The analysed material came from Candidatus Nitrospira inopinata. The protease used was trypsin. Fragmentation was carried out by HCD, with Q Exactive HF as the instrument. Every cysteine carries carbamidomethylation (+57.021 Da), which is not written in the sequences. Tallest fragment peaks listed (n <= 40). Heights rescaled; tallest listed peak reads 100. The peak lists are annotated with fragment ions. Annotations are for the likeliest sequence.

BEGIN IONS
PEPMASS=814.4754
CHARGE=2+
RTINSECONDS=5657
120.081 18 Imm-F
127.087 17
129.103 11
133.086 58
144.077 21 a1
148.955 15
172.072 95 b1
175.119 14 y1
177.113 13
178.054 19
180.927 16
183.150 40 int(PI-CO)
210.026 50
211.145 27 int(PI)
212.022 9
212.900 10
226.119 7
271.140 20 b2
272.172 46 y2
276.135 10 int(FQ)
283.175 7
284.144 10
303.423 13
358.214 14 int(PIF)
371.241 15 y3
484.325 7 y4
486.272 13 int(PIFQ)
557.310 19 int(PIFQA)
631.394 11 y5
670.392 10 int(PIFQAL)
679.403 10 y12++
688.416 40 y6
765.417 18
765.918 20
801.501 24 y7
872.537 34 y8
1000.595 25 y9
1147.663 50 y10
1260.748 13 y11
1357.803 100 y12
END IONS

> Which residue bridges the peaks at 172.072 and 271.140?
They sit 99.068 apart, and that matches valine (V) (residue mass 99.068).

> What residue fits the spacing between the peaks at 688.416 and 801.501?
Observed difference: 113.085. Matching residue: leucine or isoleucine (L/I). Residue mass: 113.084.

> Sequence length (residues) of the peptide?
14 residues.

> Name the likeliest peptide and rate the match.
- (carb)-QVPIFQALGFLVPR [0.90]

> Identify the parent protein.
Glutamate--tRNA ligase (gltX, A0A0S4KQP0), residues 210 to 223.

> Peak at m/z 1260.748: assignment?
The peak at m/z 1260.748 is assigned to y11, which represents the last 11 residues (IFQALGFLVPR), charge 1+.